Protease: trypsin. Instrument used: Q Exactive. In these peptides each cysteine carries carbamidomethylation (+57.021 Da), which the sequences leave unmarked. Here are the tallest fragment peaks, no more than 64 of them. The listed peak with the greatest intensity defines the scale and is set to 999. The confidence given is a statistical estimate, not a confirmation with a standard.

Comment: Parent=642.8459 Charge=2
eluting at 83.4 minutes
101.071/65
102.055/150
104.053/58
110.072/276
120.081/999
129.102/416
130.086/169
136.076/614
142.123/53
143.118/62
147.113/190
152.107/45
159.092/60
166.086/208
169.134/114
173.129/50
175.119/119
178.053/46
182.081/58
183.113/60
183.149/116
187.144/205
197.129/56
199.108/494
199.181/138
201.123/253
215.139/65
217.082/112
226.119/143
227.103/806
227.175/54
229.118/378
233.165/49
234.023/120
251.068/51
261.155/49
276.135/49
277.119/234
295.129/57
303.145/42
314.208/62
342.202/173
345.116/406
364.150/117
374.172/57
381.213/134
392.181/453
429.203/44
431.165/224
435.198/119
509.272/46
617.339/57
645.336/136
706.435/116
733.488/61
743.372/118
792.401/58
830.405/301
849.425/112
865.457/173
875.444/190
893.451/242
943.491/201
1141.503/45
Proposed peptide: LDILSSFQYAK
Reliability: 99%
Molecular formula: C60H93N13O18
Theoretical neutral mass: 1283.6762 Da
Precursor error: +0.9 ppm
Explained intensity: 38%
Backbone bonds with an ion: 7 of 10
Order not fixed by the main ion series: L1-D2, S6-F7, Y9-A10
Fragment ions:
101.071/65 (imm. Q)
102.055/150 (none)
104.053/58 (none)
110.072/276 (none)
120.081/999 (imm. F)
129.102/416 (y1-H2O)
130.086/169 (y1-NH3)
136.076/614 (imm. Y)
142.123/53 (none)
143.118/62 (none)
147.113/190 (y1)
152.107/45 (none)
159.092/60 (none)
166.086/208 (none)
169.134/114 (none)
173.129/50 (none)
175.119/119 (none)
178.053/46 (none)
182.081/58 (none)
183.113/60 (none)
183.149/116 (none)
187.144/205 (none)
197.129/56 (none)
199.108/494 (none)
199.181/138 (none)
201.123/253 (a2)
215.139/65 (none)
217.082/112 (none)
226.119/143 (none)
227.103/806 (none)
227.175/54 (none)
229.118/378 (b2)
233.165/49 (none)
234.023/120 (none)
251.068/51 (none)
261.155/49 (none)
276.135/49 (none)
277.119/234 (none)
295.129/57 (none)
303.145/42 (none)
314.208/62 (a3)
342.202/173 (b3)
345.116/406 (none)
364.150/117 (none)
374.172/57 (none)
381.213/134 (y3)
392.181/453 (none)
429.203/44 (none)
431.165/224 (none)
435.198/119 (none)
509.272/46 (y4)
617.339/57 (none)
645.336/136 (none)
706.435/116 (none)
733.488/61 (none)
743.372/118 (y6)
792.401/58 (none)
830.405/301 (y7)
849.425/112 (none)
865.457/173 (none)
875.444/190 (none)
893.451/242 (none)
943.491/201 (y8)
1141.503/45 (none)